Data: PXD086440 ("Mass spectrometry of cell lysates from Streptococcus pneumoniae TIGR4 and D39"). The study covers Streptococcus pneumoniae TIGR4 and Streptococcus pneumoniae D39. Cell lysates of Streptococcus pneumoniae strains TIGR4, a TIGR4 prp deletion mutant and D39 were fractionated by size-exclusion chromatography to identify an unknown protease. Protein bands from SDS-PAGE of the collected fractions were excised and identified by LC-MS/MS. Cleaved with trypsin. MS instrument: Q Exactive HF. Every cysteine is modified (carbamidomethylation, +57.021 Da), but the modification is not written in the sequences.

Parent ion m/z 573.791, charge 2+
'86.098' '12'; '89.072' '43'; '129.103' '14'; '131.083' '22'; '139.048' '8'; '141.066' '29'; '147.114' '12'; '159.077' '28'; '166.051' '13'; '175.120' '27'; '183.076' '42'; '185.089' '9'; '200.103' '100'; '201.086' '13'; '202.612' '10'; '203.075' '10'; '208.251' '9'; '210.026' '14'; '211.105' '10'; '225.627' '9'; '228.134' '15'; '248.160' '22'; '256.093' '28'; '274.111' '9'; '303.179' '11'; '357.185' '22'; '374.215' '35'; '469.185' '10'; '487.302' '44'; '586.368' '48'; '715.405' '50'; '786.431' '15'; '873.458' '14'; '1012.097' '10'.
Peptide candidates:
- GTDSAEVIAQR, near certain, 99%
Modifications: none; Chemical formula: C46H79N15O19; Monoisotopic mass: 1145.5677 Da; Share of listed intensity explained: 66%; Protein: Guanylate kinase (gmk, Q97PA3); Location: 139-149; Neutral mass: 1145.567 Da; Stretches of unproven order: G1-T2, D3-A5
What each peak is: 86.098: imm. L/I, 131.083: a2, 141.066: b2-H2O, 159.077: b2, 175.120: y1, 183.076: internal AE-H2O, 200.103: internal AQ, 201.086: internal AE, 256.093: b3-H2O, 303.179: y2, 357.185: y3-NH3, 374.215: y3, 487.302: y4, 586.368: y5, 715.405: y6